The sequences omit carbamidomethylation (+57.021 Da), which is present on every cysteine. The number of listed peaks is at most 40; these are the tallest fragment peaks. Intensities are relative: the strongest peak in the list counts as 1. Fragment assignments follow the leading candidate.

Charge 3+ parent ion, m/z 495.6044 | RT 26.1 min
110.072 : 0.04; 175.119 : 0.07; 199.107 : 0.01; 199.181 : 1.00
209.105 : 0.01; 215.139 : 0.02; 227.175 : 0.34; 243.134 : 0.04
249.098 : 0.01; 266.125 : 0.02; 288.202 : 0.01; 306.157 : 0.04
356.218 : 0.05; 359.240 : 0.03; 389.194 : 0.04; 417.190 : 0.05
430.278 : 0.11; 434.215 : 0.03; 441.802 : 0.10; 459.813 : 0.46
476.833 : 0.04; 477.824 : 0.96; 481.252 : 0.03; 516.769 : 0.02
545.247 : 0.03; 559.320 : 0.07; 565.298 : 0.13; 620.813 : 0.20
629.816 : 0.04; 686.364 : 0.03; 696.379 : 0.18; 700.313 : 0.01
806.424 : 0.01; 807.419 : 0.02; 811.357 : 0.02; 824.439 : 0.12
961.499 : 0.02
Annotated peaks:
175.119	y1 +R
288.202	y2 +L
359.240	y3 +A
430.278	y4 +A
559.320	y5 +E
696.379	y6 +H
824.439	y7 +Q
961.499	y8 +H
481.252	y8++
516.769	y9++ +A
565.298	y10++ +P
629.816	y11++ +E
686.364	y12++ +I
227.175	b2 +LI
356.218	b3 +E
806.424	y7-H2O
620.813	y11-H2O++
199.181	a2
209.105	internal-AH
215.139	internal-IE-CO
243.134	internal-IE
266.125	internal-HQ
306.157	internal-PAH
434.215	internal-PAHQ
700.313	internal-PAHQHE
110.072	Imm-H
Best candidate: LIEPAHQHEAALR - very high, 99%
Modifications: none; Elemental formula: C65H105N21O19; Precursor error: +1.2 ppm; Bond coverage: 12 of 12; From protein: Mediator of RNA polymerase II transcription subunit 26 (MED26, O95402); Order not fixed by the main ion series: none

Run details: The specimen is from Homo sapiens. Digestion enzyme: trypsin. The fragmentation method was HCD.